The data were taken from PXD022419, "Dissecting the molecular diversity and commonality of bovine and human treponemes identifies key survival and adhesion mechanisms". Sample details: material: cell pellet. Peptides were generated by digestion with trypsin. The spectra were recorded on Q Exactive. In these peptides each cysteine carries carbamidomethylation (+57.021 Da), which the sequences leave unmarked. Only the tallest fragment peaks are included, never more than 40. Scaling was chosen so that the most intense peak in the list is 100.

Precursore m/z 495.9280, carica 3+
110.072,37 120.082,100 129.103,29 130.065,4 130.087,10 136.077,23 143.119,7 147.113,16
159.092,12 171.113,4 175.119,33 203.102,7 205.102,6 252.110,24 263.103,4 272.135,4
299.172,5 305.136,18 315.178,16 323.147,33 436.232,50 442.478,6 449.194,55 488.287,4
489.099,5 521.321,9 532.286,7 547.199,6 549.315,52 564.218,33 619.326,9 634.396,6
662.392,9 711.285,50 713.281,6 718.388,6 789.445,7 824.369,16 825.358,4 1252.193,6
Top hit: HNALLLIFDCNR, 0.99
Modifications: only the fixed ones; Formula: C65H104N20O18S; Explained intensity: 74%; Backbone bonds with an ion: 9 of 11; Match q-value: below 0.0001
Assigned peaks:
| m/z | ion |
|---|---|
| 110.072 | imm H |
| 120.082 | imm F |
| 175.119 | y1 |
| 252.110 | b2 |
| 263.103 | FD internal |
| 272.135 | y2-NH3 |
| 299.172 | NAL internal |
| 305.136 | b3-H2O |
| 323.147 | b3 |
| 436.232 | b4 |
| 449.194 | y3 |
| 521.321 | a5 |
| 532.286 | b5-NH3 |
| 547.199 | y4-NH3 |
| 549.315 | b5 |
| 564.218 | y4 |
| 662.392 | b6 |
| 711.285 | y5 |
| 824.369 | y6 |